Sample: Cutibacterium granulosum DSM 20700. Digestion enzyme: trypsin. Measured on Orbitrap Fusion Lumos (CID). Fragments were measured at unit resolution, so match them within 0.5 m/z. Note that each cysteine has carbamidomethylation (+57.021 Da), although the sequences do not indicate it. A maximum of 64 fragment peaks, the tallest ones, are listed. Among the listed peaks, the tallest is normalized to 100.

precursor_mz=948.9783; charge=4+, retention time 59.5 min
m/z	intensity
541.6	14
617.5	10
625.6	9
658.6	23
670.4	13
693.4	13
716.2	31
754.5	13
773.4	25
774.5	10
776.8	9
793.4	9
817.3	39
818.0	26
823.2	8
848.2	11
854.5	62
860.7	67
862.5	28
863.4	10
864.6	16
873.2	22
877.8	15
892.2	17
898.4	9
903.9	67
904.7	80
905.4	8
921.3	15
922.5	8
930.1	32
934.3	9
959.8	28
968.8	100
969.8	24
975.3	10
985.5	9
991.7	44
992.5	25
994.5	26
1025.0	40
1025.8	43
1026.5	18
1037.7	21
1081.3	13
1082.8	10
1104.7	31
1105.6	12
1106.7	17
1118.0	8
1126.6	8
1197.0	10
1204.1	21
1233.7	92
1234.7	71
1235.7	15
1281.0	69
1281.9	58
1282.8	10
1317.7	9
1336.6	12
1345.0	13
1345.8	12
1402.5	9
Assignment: KLAEVTGYEIEPADDLIESSSDN[Deamidated]GAYITVHSAIKR, 0.90
Mass error: +2.6 ppm
Protein match: Aspartate ammonia-lyase (aspA, U1EXG3)
Residues: 163-197
Order not fixed by the main ion series: K1-V5, T6-Y8, P12-A13, D14-L16, S21-D22, G24-A32, I33-R35
Annotation: y12++ = 658.6 | y13++ = 716.2 | y15++ = 817.3 | y16++ = 860.7 | y17++ = 903.9 | y18++ = 968.8 | y22++ = 1197.0 | y24++ = 1281.0 | y24+++ = 854.5 | b5 = 541.6 | b8 = 862.5 | b9 = 991.7 | b10 = 1104.7 | b11 = 1233.7 | b11++ = 617.5 | b16++ = 873.2 | b19++ = 1037.7 | b20++ = 1081.3 | b32+++ = 1126.6 | y6-H2O = 693.4 | y19++ or y9 = 1025.0 | b8 isotope = 863.4 | b9 isotope = 992.5 | b10 isotope = 1105.6 | b11 isotope = 1234.7